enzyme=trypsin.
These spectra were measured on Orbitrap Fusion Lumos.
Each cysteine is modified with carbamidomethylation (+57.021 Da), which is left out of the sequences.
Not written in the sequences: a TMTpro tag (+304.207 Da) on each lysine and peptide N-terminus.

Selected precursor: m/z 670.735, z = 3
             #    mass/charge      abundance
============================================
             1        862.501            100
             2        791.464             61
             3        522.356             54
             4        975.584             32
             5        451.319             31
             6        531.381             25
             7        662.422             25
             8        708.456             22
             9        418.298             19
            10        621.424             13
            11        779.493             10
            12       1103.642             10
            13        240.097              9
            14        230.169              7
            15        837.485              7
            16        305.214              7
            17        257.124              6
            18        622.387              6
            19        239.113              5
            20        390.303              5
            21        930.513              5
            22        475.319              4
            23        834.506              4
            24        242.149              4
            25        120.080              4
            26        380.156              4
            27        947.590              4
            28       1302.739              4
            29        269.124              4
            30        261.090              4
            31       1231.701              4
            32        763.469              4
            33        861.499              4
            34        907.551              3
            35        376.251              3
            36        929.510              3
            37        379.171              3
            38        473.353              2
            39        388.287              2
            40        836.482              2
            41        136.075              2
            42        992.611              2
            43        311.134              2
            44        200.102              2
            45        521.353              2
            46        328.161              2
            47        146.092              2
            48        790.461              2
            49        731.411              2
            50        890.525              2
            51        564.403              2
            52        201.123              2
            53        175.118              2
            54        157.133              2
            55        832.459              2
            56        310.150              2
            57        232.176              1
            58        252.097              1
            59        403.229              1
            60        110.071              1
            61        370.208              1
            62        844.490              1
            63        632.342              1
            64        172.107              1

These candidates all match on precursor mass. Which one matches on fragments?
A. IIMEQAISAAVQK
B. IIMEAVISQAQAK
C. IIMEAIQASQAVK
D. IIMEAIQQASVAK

D; IIMEAIQQASVAK. For the b and y ions, the match counts are 7 for A, 7 for B, 10 for C and 15 for D.

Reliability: high, 99%
Peak annotations: 451.32 (y1), 522.36 (y2), 621.42 (y3), 708.46 (y4), 779.49 (y5), 907.55 (y6), 418.30 (b1), 531.38 (b2), 662.42 (b3), 791.46 (b4), 862.50 (b5), 975.58 (b6), 1103.64 (b7), 1231.70 (b8), 1302.74 (b9), 890.53 (y6-NH3), 731.41 (y11-H2O(2+)), 844.49 (b5-H2O), 390.30 (a1), 763.47 (a4), 834.51 (a5), 947.59 (a6), 172.11 (int(QA-CO)), 200.10 (int(QA)), 242.15 (int(IQ)), 257.12 (int(QQ)), 261.09 (int(ME)), 328.16 (int(QQA)), 370.21 (int(IQQ)), 305.21 (cleaved tag)